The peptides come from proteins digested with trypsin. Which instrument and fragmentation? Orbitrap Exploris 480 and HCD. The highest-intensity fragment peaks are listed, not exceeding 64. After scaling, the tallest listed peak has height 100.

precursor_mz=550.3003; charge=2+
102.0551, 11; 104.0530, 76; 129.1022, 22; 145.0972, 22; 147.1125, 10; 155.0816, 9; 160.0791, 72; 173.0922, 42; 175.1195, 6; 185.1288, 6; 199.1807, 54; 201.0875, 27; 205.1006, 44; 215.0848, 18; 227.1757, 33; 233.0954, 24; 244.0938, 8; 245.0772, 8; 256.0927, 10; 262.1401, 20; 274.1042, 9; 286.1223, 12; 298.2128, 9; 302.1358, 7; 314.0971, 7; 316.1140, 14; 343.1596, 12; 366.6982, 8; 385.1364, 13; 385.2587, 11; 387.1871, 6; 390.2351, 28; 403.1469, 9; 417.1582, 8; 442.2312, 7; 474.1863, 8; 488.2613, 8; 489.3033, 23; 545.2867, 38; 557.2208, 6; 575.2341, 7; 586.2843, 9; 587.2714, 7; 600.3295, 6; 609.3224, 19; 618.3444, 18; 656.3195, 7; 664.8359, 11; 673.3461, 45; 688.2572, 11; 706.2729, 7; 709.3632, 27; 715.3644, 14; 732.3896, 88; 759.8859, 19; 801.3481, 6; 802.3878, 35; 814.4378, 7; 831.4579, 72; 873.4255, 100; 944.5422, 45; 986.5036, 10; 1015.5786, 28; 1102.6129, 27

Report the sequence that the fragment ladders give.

Precursor: m/z 550.3003; charge: 2+; neutral mass: 1098.586 Da.

y series, C-terminal residue first, counted from water plus a proton (19.018):
y1 175.1195: +156.1017 = R
y3 385.2587: +210.1392 = a gap consistent with L/I + P
y4 488.2613: +103.0026 = C
y5 545.2867: +57.0254 = G
y6 673.3461: +128.0594 = Q
y7 802.3878: +129.0417 = E
y8 873.4255: +71.0377 = A
y9 986.5036: +113.0781 = L/I
MH+ minus the last y ion: 113.09 = L/I

b ions, from the N-terminus, starting at a proton (1.007):
b2 227.1757: +226.1684 = a gap consistent with L/I + L/I
b3 298.2128: +71.0371 = A

Putting the steps together: LLAEQGC<gap 210.1392>R. This is not a full sequence. L stands for leucine or isoleucine, which have the same mass.

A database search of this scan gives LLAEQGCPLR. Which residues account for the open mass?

Gap 210.1392 -> PL (210.137)
Total: 1098.586 Da calculated, 1098.586 Da from the precursor.

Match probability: 99%
Peak assignments:
m/z 873.4255: y8+
m/z 199.1807: a2+
m/z 673.3461: y6+
m/z 545.2867: y5+
m/z 802.3878: y7+
m/z 227.1757: b2+
m/z 102.0551: immonium E
m/z 385.2587: y3+
m/z 986.5036: y9+
m/z 298.2128: b3+
m/z 488.2613: y4+
m/z 442.2312: int LAEQ
m/z 656.3195: y6-NH3+
m/z 175.1195: y1+
Probably co-isolated: MTAEDSALVNEVKDK/3 at m/z 550.61, with y1+ 147.1125, b2+ 233.0954, y2+ 262.1401, y3+ 390.2351, y4+ 489.3033, y5+ 618.3444, b7+ 706.2729, y6+ 732.3896, y7+ 831.4579, y8+ 944.5422, y9+ 1015.5786, y10+ 1102.6129